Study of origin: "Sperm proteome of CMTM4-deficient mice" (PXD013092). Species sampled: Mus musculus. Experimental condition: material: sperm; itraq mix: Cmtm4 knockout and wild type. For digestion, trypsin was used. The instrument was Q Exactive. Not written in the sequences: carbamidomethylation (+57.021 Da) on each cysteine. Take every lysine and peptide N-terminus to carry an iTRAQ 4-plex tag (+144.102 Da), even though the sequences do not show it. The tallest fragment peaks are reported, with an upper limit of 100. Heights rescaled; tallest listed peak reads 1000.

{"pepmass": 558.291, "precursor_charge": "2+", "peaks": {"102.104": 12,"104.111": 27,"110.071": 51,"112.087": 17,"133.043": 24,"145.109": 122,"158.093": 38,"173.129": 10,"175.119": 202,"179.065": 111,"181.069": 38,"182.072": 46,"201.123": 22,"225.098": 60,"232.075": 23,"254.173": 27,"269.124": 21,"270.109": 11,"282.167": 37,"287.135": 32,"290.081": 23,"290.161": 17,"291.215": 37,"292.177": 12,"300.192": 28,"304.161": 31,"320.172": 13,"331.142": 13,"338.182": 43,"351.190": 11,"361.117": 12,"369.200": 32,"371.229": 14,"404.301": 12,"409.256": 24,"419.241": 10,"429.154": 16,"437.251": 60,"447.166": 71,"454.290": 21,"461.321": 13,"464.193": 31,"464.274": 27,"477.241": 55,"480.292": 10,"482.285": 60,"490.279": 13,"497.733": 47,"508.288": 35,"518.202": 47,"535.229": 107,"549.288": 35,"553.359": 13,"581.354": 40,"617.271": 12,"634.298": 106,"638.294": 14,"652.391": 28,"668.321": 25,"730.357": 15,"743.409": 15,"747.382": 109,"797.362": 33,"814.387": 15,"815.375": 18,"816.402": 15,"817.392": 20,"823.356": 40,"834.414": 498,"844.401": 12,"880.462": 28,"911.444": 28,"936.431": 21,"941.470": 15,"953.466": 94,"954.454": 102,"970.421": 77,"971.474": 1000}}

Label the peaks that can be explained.
ion	m/z
y1 +R	175.119
y2 +E	304.161
y3 +C	464.193
y4 +A	535.229
y5 +V	634.298
y6 +L	747.382
y7 +S	834.414
b1 +H	282.167
b2 +S	369.200
b3 +L	482.285
b4 +V	581.354
b5 +A	652.391
b7 +CE	941.470
y1-NH3	158.093
y2-NH3	287.135
y3-NH3	447.166
y4-NH3	518.202
y5-NH3	617.271
y6-NH3	730.357
y7-H2O	816.402
y7-NH3	817.392
b2-H2O	351.190
b3-H2O	464.274
a1	254.173
a3	454.290
a4	553.359
p-H2O++	549.288
internal SLV	300.192
internal VAC	331.142
internal ACE	361.117
internal SLVA	371.229
immonium H	110.071
immonium R-NH3	112.087
immonium C(cam)	133.043
whole tag	145.109

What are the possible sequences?
HSLVACER
Estimated probability: 0.99

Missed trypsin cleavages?
No, none.

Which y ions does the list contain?
y1, y2, y3, y4, y5, y6 and y7.